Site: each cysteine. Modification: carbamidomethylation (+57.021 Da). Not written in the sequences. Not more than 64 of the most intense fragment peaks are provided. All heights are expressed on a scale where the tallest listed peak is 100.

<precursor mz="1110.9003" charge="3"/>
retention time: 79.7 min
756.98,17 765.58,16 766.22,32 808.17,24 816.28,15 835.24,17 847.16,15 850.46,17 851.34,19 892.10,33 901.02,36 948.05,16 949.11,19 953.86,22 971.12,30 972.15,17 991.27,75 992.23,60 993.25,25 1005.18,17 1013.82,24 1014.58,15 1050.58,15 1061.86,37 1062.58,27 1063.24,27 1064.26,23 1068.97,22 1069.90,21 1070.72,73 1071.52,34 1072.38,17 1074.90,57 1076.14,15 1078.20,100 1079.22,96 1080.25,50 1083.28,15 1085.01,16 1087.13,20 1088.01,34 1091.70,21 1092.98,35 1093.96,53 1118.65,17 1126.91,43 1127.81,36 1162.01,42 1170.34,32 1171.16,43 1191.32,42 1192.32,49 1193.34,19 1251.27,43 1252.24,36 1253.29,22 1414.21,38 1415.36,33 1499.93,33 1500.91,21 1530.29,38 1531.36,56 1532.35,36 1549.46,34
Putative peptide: VQAHAASAVLNFSENCTPEILSPYLDGIVSK
Estimated confidence: 99%
Modifications: only the fixed ones
Precursor error: +5.7 ppm
Bonds covered: 11 of 30
Observed mass: 3329.679 Da
Identified fragments:
- 816.28: y15(2+)
- 835.24: b9
- 850.46: b16(2+)
- 901.02: b17(2+)
- 949.11: b18(2+)
- 953.86: y17(2+)
- 991.27: y9
- 992.23: y9 M+1
- 1013.82: b19(2+)
- 1070.72: b20(2+)
- 1078.20: y10
- 1126.91: b21(2+)
- 1170.34: b22(2+)
- 1191.32: y11
- 1192.32: y21(2+) or b12-NH3
- 1499.93: b28(2+)
- 1549.46: b29(2+)

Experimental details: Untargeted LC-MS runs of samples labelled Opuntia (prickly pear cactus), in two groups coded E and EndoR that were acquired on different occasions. Cleaved with trypsin. Acquired with CID fragmentation. Low-resolution MS/MS; allow 0.5 m/z on fragment masses.